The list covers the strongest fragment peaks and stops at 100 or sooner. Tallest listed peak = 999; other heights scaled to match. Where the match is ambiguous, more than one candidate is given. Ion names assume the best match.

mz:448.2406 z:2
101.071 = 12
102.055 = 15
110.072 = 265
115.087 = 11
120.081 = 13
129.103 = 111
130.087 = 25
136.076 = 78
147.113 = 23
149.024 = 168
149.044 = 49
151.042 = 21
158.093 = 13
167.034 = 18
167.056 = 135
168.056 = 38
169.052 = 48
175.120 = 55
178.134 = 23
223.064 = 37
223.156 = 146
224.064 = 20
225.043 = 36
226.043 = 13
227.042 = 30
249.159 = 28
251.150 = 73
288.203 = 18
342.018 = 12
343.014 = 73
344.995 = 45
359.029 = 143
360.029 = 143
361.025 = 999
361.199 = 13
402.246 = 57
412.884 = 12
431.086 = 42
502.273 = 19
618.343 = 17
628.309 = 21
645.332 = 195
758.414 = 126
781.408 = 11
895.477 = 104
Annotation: Imm-Q (101.071), Imm-H (110.072), y1-NH3 (158.093), y1 (175.120), a2 (223.156), b2 (251.150), y2 (288.203), b3-H2O (361.199), y3 (402.246), y5-NH3 (628.309), y5 (645.332), y6 (758.414), prec (895.477)
Candidates, best first: {"HIQDNLR": "very strong"}
PTMs: none | Elemental formula: C37H62N14O12 | Error: -0.6 ppm | Matched intensity: 31% | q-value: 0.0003 | Species: Trypanosoma brucei | Stretches of unproven order: Q3-D4

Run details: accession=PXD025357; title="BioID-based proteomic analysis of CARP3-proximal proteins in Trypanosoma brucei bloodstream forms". The sample comes from Trypanosoma brucei. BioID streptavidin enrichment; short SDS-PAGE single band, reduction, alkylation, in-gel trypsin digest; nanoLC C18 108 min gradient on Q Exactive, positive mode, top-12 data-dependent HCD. Recorded for this sample: material: cells; time: bloodstream form. Digestion of the proteins employed trypsin. Instrument for these spectra: Q Exactive. Fragments with a clear isotope pattern were recalculated as singly charged ions.